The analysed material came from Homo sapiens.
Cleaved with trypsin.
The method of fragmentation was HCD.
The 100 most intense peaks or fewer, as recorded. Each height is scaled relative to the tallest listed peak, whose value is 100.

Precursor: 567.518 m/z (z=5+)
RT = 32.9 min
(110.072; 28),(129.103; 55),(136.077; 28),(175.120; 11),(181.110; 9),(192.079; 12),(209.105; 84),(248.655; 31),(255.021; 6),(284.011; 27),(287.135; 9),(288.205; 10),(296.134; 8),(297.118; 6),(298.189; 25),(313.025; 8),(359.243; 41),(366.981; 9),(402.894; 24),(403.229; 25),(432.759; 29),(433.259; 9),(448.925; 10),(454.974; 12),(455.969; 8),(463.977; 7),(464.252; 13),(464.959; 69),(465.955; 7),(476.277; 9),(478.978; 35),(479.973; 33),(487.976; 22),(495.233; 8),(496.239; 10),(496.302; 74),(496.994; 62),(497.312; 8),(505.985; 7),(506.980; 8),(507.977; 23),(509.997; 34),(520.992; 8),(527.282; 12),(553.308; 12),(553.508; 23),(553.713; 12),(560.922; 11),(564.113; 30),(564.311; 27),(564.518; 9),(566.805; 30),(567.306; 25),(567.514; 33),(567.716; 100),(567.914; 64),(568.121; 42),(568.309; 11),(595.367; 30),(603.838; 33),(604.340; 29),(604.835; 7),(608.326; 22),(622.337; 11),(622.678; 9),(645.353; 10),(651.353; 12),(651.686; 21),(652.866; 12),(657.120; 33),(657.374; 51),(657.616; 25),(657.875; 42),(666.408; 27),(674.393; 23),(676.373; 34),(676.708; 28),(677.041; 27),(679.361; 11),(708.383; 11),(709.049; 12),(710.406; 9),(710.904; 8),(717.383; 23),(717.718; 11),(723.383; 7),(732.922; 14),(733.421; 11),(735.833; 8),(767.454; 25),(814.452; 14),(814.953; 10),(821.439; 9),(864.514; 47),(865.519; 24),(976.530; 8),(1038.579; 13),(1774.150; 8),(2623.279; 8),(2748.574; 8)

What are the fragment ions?
175.12 [y1 +R] | 288.21 [y2 +I] | 359.24 [y3 +A] | 496.30 [y4 +H] | 248.66 [y4++] | 595.37 [y5 +V] | 298.19 [y5++] | 666.41 [y6 +A] | 767.45 [y7 +T] | 864.51 [y8 +P] | 432.76 [y8++] | 476.28 [y9++ +S] | 1038.58 [y10 +S] | 603.84 [y12++ +PA] | 402.89 [y12+++] | 676.37 [y19+++] | 553.31 [y26^5] | 209.11 [b2 +AH] | 296.13 [b3 +S] | 495.23 [b5 +AQ] | 608.33 [b6 +I] | 679.36 [b7 +A] | 732.92 [b14++] | 814.45 [b15++ +Y] | 723.38 [b21+++] | 976.53 [b19-H2O++] | 181.11 [a2] | 564.11 [prec-NH3^5] | 567.51 [prec^5] | 287.14 [int. SAQ] | 110.07 [immonium H] | 136.08 [immonium Y] | 403.23 [y12+++ 13C] | 433.26 [y8++ 13C] | 553.51 [y26^5 13C] | 553.71 [y26^5 13C2] | 564.31 [prec-NH3^5 13C] | 567.72 [prec^5 13C] | 567.91 [prec^5 13C2] | 604.34 [y12++ 13C] | 676.71 [y19+++ 13C] | 677.04 [y19+++ 13C2] | 733.42 [b14++ 13C] | 814.95 [b15++ 13C] | 865.52 [y8 13C]

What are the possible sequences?
AHSAQIAKPIRPGHYPASSPTAVHAIR
Reliability: very strong, 99%